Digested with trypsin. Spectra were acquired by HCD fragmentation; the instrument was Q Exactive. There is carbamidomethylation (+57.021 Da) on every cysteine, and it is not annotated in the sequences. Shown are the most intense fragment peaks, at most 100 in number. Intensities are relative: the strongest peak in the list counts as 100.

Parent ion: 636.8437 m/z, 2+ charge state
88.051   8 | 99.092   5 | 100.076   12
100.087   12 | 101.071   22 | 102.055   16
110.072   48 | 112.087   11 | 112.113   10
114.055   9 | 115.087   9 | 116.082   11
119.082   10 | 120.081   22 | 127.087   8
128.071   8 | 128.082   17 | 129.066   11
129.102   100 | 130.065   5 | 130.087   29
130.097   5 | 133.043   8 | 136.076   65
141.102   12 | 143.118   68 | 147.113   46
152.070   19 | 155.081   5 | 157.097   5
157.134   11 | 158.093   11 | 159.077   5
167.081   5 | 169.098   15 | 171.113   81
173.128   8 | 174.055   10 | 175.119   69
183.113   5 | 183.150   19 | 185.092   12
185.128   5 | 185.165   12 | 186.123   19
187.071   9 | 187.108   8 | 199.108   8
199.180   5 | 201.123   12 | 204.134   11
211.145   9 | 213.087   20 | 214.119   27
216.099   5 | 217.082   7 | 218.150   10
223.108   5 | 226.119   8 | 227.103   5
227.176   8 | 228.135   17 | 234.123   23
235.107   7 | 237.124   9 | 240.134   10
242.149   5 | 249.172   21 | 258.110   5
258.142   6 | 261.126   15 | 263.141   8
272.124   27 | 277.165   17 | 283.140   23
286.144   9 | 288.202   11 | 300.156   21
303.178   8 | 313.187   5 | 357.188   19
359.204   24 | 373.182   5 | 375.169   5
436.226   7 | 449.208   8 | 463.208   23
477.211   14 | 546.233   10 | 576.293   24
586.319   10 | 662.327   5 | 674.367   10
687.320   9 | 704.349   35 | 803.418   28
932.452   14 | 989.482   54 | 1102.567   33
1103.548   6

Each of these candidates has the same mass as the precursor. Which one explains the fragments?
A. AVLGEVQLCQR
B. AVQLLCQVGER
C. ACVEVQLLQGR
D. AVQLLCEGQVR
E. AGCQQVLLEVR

Answer: A, AVLGEVQLCQR. b and y ions matched to peaks: 9 for A, 3 for B, 2 for C, 3 for D and 2 for E.

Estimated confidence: firm
Annotated peaks: 175.12 -> y1, 303.18 -> y2, 463.21 -> y3, 576.29 -> y4, 704.35 -> y5, 803.42 -> y6, 989.48 -> y8, 1102.57 -> y9, 171.11 -> b2, 158.09 -> y1-NH3, 687.32 -> y5-NH3, 143.12 -> a2, 300.16 -> internal LGE, 101.07 -> imm Q, 102.06 -> imm E, 112.09 -> imm R-NH3, 133.04 -> imm C(cam)